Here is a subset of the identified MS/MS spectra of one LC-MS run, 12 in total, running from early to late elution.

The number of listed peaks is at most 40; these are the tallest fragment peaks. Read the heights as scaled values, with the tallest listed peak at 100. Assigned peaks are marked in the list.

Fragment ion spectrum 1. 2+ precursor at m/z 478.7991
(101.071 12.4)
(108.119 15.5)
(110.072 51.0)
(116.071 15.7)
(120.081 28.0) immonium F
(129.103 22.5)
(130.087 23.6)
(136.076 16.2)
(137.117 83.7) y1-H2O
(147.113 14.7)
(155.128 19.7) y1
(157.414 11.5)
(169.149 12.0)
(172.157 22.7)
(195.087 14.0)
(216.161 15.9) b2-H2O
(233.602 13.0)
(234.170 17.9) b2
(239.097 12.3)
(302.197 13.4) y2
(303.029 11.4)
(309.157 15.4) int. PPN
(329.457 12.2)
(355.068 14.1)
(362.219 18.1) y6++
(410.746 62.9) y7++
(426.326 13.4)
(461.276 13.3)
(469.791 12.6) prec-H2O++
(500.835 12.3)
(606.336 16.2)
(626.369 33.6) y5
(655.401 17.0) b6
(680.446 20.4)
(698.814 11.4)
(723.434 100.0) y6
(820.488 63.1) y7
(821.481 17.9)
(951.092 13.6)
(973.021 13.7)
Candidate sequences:
1. K(+8)PPPNLFK(+8) (near certain, 99%)
Monoisotopic mass: 955.5826 Da
Intensity explained: 54%
Backbone bonds with an ion: 5 of 7
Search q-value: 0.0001
Stretches of unproven order: P4-L6

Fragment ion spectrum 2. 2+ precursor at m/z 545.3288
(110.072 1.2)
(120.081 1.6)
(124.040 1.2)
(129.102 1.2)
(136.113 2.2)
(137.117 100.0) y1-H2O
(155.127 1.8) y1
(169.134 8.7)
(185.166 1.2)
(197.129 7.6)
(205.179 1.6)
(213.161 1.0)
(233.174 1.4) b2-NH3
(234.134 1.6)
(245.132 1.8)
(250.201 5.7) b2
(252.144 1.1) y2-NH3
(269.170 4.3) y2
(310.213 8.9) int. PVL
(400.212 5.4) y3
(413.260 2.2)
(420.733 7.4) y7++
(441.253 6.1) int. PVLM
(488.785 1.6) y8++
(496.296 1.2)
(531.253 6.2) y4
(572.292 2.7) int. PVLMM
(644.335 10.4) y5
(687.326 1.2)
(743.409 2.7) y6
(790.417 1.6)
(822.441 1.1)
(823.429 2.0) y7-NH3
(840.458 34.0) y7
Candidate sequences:
1. IK(+8)PVLMMNK(+8) (near certain, 99%)
Monoisotopic mass: 1088.6421 Da
Intensity explained: 84%
Backbone bonds with an ion: 8 of 8
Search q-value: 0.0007
Stretches of unproven order: none

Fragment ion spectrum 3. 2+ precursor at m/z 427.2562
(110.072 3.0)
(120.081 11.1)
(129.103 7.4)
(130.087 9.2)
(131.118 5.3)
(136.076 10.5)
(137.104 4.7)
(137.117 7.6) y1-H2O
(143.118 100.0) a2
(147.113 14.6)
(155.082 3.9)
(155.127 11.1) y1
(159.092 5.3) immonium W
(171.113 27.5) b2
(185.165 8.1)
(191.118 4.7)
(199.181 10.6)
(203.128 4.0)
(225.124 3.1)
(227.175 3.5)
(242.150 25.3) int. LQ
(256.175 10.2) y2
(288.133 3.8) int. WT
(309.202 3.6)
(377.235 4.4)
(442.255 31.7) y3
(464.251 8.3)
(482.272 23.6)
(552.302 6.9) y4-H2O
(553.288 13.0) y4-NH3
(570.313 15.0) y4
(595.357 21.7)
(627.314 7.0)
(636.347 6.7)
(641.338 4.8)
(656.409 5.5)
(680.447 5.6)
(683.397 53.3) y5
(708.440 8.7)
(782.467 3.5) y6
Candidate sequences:
1. AVLQWTK(+8) (near certain, 99%)
Monoisotopic mass: 852.4949 Da
Intensity explained: 61%
Backbone bonds with an ion: 6 of 6
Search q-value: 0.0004
Stretches of unproven order: none

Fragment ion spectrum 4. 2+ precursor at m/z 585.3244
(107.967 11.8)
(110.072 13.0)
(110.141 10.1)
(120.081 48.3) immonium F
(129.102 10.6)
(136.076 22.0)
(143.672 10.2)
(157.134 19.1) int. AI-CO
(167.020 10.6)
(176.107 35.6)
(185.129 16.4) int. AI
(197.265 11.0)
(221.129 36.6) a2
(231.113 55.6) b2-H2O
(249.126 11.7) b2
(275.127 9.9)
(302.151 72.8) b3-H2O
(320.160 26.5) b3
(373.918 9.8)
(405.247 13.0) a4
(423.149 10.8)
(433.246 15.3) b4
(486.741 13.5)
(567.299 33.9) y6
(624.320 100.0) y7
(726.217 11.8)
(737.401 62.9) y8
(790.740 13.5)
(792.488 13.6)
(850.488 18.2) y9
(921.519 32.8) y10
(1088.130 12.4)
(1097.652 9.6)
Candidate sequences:
1. FTAIIGPNGSGK(+8) (very likely, 90%)
Monoisotopic mass: 1168.6332 Da
Intensity explained: 70%
Backbone bonds with an ion: 5 of 11
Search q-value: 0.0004
Stretches of unproven order: F1-T2, P7-K12

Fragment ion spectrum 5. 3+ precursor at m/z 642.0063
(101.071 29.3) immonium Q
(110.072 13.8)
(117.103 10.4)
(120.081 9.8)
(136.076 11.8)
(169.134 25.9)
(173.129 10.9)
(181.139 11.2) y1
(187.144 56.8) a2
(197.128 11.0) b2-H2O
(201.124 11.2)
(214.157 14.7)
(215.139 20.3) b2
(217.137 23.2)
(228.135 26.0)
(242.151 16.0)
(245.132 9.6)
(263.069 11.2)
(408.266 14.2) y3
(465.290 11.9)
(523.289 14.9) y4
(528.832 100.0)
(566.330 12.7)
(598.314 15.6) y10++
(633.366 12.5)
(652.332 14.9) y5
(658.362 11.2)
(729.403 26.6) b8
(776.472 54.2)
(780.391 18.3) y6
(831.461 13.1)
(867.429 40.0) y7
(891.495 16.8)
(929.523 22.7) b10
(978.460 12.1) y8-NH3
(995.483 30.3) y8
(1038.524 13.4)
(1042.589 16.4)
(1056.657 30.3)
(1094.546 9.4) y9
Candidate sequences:
1. TLTGTAALTVQSQEDNLR(+6) (near certain, 99%)
Monoisotopic mass: 1923.0005 Da
Intensity explained: 42%
Backbone bonds with an ion: 10 of 17
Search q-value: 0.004
Stretches of unproven order: T1-L2, T3-L8, N16-L17

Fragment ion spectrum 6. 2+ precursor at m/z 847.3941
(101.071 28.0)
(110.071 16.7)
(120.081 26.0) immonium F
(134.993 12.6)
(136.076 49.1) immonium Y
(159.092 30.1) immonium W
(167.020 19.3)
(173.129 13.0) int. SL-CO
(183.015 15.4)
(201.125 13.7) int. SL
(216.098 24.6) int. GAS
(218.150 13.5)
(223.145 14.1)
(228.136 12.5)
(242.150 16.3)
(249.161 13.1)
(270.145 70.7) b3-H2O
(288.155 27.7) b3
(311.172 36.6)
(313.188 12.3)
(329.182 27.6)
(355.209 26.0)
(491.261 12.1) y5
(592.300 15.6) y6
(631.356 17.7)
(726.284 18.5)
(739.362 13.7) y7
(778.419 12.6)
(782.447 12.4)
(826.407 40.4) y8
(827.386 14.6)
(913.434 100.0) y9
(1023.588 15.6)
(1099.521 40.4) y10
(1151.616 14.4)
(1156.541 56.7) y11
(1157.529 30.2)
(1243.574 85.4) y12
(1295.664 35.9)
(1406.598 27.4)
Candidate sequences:
1. SSLYSGWSSFTTGASR (near certain, 99%)
Monoisotopic mass: 1692.7744 Da
Intensity explained: 57%
Backbone bonds with an ion: 9 of 15
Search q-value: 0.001
Stretches of unproven order: S1-L3, T12-R16

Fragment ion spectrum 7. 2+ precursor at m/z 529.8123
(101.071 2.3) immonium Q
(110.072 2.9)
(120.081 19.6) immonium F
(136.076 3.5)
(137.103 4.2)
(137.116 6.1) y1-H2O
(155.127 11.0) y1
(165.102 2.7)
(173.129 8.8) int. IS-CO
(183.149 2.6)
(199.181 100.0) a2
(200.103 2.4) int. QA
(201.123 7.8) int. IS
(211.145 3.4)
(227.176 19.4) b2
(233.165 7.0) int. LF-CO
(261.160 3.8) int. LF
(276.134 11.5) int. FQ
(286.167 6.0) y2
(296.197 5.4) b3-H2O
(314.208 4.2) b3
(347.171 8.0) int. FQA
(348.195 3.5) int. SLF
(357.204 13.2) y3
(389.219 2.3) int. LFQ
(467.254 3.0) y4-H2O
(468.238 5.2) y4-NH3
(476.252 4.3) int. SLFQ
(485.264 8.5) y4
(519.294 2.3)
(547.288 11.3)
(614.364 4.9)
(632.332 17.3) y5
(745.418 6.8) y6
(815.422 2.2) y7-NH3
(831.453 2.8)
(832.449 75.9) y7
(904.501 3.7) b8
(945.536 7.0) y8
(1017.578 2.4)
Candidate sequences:
1. LISLFQAMK(+8) (near certain, 99%)
Monoisotopic mass: 1057.6085 Da
Intensity explained: 90%
Backbone bonds with an ion: 8 of 8
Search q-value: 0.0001
Stretches of unproven order: none

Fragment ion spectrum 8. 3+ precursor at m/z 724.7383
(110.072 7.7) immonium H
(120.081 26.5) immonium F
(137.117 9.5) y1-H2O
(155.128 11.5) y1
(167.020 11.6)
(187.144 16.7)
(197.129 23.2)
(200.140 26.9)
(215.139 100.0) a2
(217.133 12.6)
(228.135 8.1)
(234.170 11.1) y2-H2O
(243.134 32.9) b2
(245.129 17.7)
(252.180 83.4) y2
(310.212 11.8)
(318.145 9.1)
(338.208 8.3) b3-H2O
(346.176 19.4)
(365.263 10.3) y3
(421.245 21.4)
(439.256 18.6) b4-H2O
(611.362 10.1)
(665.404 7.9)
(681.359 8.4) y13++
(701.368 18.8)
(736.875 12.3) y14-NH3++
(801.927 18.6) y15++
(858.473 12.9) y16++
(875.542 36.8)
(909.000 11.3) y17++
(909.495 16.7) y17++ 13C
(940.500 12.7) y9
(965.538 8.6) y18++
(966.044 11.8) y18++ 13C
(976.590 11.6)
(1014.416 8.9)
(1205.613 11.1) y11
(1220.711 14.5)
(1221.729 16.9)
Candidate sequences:
1. EILTLLQGVHQGAGFQDIPK(+8) (near certain, 99%)
Monoisotopic mass: 2171.1830 Da
Intensity explained: 59%
Backbone bonds with an ion: 10 of 19
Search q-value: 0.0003
Stretches of unproven order: E1-I2, L6-Q7, G8-V9, H10-Q11, G12-D17

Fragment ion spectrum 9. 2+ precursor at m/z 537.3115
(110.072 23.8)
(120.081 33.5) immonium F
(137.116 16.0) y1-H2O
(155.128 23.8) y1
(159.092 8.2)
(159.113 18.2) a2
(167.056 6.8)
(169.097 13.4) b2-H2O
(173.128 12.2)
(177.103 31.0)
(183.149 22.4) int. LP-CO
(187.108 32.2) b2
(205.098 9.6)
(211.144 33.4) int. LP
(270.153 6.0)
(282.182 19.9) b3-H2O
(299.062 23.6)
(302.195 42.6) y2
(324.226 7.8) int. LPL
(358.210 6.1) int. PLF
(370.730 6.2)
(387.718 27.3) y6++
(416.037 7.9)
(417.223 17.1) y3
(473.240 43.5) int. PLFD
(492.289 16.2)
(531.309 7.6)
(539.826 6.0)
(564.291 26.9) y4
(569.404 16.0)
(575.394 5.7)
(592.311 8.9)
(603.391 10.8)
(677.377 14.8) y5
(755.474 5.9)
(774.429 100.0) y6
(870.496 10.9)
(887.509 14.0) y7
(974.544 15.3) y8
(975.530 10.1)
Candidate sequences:
1. VSLPLFDFK(+8) (near certain, 99%)
Monoisotopic mass: 1072.6048 Da
Intensity explained: 69%
Backbone bonds with an ion: 8 of 8
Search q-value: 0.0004
Stretches of unproven order: none

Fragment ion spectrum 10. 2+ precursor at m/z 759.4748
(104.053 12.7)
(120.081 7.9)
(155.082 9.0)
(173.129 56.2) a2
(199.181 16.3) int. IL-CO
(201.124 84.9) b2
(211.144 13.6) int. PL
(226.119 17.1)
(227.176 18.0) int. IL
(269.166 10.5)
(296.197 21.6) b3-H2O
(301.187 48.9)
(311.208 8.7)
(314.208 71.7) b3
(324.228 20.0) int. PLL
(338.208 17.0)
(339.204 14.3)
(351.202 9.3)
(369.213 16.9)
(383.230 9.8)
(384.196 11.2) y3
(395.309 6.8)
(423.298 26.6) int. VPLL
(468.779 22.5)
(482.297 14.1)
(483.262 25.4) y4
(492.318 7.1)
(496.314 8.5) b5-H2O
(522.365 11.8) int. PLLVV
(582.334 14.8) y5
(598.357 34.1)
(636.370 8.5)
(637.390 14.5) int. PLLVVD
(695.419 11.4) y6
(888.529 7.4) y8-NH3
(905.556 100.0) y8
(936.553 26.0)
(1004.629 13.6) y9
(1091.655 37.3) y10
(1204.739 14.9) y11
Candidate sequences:
1. SILLSVPLLVVDNK(+8) (near certain, 99%)
Monoisotopic mass: 1516.9320 Da
Intensity explained: 67%
Backbone bonds with an ion: 9 of 13
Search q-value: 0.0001
Stretches of unproven order: S1-I2, P7-L8, D12-K14

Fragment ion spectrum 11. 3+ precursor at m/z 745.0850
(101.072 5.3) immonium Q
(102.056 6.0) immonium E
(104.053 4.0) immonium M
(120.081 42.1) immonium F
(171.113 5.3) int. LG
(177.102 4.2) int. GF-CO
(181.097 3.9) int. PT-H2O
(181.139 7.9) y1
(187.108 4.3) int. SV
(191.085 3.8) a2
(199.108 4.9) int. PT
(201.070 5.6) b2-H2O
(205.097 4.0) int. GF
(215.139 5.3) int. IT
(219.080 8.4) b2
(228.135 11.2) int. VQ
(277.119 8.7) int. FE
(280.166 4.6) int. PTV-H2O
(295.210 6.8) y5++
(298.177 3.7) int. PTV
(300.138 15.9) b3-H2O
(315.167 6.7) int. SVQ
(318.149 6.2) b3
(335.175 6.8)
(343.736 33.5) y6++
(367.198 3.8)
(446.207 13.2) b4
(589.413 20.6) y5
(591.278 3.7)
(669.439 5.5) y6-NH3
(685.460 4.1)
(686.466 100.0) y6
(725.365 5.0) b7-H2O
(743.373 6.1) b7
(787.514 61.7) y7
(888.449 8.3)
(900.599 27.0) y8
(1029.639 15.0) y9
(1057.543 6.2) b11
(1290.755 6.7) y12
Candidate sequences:
1. MSVQPTVSLGGFEITPPVVLR(+6) (near certain, 99%)
Monoisotopic mass: 2232.2284 Da
Intensity explained: 95%
Backbone bonds with an ion: 12 of 20
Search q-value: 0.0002
Stretches of unproven order: M1-S2, P5-V7, S8-L9, P17-L20

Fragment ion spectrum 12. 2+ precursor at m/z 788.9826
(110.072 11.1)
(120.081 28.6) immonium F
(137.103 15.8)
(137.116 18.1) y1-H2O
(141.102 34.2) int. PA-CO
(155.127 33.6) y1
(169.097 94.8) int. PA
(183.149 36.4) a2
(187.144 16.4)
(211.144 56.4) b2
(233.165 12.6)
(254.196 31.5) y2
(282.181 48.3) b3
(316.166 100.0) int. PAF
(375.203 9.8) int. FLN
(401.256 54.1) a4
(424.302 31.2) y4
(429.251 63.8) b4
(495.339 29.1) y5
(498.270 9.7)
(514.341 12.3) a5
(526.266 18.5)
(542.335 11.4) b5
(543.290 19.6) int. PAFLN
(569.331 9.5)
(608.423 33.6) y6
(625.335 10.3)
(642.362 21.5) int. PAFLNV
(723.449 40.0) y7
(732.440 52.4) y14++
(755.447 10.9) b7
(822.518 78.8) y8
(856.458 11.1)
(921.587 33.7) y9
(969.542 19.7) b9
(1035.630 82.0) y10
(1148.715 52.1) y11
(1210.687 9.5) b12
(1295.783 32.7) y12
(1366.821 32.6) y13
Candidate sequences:
1. IPAFLNVVDIAGLVK(+8) (near certain, 99%)
Monoisotopic mass: 1575.9480 Da
Intensity explained: 91%
Backbone bonds with an ion: 14 of 14
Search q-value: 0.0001
Stretches of unproven order: none

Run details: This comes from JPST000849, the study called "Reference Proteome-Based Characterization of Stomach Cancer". Organism of origin: Homo sapiens. Conditions of this sample: strain: SNU-1; material: cells; health: stomach cancer; fraction: fraction 7. Protease for the digest: trypsin. Data were collected with HCD fragmentation on Q Exactive.